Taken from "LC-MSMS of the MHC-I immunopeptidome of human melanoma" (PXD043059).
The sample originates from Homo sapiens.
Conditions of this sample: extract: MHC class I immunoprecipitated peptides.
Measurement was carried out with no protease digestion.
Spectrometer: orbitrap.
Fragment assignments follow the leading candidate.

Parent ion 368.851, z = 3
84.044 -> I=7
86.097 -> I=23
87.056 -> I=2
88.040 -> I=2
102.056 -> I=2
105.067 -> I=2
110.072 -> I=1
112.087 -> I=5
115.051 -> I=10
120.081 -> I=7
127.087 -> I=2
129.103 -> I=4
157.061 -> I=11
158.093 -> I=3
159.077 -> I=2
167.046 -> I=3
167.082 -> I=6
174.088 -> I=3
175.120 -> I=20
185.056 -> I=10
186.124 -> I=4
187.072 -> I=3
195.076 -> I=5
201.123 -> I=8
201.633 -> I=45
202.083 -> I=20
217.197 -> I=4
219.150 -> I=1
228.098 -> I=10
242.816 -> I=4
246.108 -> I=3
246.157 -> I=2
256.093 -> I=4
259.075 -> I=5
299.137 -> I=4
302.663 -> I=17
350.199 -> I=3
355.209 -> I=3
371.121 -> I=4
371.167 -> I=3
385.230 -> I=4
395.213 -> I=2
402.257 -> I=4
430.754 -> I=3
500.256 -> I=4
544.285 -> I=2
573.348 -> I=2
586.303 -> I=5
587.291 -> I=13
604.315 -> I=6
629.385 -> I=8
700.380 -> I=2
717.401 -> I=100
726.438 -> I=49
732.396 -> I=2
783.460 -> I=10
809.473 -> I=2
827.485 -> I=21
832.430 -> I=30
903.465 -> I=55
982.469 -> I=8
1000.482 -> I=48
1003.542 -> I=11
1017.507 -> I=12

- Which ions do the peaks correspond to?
  y1 +R (175.12), y3 +AR (402.26), y3++ (201.63), y5 +SD (604.32), y5++ (302.66), y6 +I (717.40), y7 +D (832.43), y8 +A (903.47), y9 +N (1017.51), b2 +SN (202.08), y1-NH3 (158.09), y3-NH3 (385.23), y4-NH3 (500.26), y5-H2O (586.30), y5-NH3 (587.29), y6-NH3 (700.38), y6-H2O++ (350.20), y9-NH3 (1000.48), b2-NH3 (185.06), b3-NH3 (256.09), b4-NH3 (371.12), a2 (174.09), internal-AD-CO (159.08), internal-AD (187.07), internal-IS (201.12), imm. L/I (86.10), imm. N (87.06), imm. D (88.04), imm. R-NH3 (112.09)

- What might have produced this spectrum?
  #1 SNADISDARR	0.99